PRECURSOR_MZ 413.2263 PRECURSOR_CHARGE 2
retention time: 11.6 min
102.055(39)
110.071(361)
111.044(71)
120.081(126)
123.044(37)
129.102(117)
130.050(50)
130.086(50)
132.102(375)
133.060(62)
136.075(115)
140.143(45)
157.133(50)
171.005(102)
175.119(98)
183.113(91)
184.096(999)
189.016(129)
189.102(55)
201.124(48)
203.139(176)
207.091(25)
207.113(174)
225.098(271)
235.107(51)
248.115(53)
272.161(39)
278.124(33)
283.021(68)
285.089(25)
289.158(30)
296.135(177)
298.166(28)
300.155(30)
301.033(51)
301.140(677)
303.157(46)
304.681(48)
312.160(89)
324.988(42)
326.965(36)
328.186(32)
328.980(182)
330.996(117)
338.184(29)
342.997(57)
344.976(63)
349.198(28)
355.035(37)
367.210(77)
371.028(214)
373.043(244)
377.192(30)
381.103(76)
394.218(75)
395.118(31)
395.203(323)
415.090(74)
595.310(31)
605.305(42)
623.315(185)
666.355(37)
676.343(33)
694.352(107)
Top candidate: HSAVK(+100.02)AL
Match confidence: 90%
Modifications: succinylation on K5 | Molecular formula: C36H60N10O12 | Mass error: -1.4 ppm | Matched intensity: 33% | Cleavages seen: 5 of 6 | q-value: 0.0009 | Source protein: Dihydrolipoyl dehydrogenase, mitochondrial (Dld, O08749) | Position in protein: 128-134 | Termini: one end was not made by the enzyme | Order taken from the database: H1-S2
Identified fragments: {"y1": 132.102, "y2": 203.139, "b2": 225.098, "b3": 296.135, "b4": 395.203, "b5": 623.315, "b5^2": 312.160, "b6": 694.352, "b3-H2O": 278.124, "b4-H2O": 377.192, "b4-H2O^2": 189.102, "b5-H2O": 605.305, "b5-H2O^2": 303.157, "b6-H2O": 676.343, "a4": 367.210, "a6": 666.355, "immonium H": 110.071}

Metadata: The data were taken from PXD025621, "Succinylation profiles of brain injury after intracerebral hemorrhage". Organism: Mus musculus. Conditions of this sample: strain: C57BL/6; material: brain tissue; treatment: sham (saline injection); time: 3 days after surgery; extract: succinyllysine-enriched peptides. The protease used was trypsin. Spectra were acquired by HCD fragmentation; the instrument was Q Exactive HF.